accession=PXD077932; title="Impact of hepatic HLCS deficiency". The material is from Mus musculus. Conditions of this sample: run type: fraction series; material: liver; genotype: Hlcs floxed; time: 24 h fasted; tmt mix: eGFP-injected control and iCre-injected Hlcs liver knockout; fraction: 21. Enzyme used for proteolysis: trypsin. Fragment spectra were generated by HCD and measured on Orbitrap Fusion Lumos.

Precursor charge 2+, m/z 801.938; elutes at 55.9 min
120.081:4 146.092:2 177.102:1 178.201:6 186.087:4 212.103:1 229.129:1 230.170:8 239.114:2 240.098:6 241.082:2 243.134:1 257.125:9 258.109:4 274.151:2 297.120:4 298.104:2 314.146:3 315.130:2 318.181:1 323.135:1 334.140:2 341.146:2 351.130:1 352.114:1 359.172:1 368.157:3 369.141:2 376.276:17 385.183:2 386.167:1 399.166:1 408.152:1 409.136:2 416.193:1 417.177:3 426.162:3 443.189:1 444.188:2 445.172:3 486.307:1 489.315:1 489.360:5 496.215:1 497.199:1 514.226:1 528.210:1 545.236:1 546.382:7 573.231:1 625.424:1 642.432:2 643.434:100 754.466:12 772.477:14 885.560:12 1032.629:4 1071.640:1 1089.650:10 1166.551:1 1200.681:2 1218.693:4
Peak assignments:
120.081: F immonium
186.087: GQ internal
229.129: a3
230.170: tag ion
239.114: b3-H2O
240.098: b3-NH3
243.134: LE internal
257.125: b3
258.109: QE internal
297.120: QEG-H2O internal
314.146: GQQ internal
315.130: QEG internal
318.181: GFL internal
334.140: EGF internal
368.157: b4-NH3
376.276: y1
385.183: b4
386.167: QQE internal
443.189: GQQE internal
489.360: y2
496.215: b5-H2O
497.199: b5-NH3
514.226: b5
546.382: y3
625.424: y4-H2O
643.434: y4
754.466: y5-H2O
772.477: y5
885.560: y6
1032.629: y7
1071.640: y8-H2O
1089.650: y8
1200.681: y9-H2O
1218.693: y9
Suggested sequence: AGQQEGFLEPGLK(+229.16)
Confidence: high
Mods: a TMT 6/10/11-plex tag on K13; Cleavages seen: 10 of 12; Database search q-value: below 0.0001; Protein: Transport and Golgi organization protein 1 homolog (Mia3, Q8BI84); Protein's organism: Mus musculus; Measured neutral mass: 1601.861 Da; Residues the ladder does not order: A1-Q3